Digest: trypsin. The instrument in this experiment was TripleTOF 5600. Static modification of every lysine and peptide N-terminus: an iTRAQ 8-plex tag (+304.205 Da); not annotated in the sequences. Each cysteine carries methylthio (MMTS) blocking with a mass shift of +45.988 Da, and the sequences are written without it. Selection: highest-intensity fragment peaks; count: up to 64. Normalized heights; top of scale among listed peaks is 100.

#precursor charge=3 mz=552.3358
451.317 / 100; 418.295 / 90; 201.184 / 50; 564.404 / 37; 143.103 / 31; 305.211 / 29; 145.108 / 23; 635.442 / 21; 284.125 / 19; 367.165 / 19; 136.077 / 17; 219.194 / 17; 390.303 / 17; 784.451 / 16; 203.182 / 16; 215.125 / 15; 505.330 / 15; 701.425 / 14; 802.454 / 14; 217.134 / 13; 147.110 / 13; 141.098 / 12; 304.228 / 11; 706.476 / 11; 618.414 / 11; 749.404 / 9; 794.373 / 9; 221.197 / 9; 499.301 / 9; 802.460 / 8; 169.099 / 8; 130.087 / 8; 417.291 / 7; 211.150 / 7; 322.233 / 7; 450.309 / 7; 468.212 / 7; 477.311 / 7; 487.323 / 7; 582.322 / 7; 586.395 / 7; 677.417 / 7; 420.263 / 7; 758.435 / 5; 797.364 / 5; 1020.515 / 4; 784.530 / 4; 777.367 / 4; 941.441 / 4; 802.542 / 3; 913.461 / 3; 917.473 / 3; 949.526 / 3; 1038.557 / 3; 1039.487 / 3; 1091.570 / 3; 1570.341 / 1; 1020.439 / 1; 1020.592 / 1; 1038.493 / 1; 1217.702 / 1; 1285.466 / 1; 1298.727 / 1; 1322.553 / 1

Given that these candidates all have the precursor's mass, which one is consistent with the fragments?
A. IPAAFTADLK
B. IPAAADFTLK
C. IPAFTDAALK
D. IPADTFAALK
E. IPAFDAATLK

It is D, IPADTFAALK.

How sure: 0.99
Labelled peaks: 169.099 = int. PA | 284.125 = int. PAD | 305.211 = cleaved tag | 390.303 = a1 | 418.295 = b1 | 451.317 = y1 | 564.404 = y2 | 586.395 = b3 | 618.414 = y3-NH3 | 635.442 = y3 | 701.425 = b4 | 706.476 = y4 | 784.451 = b5-H2O | 802.460 = b5 | 949.526 = b6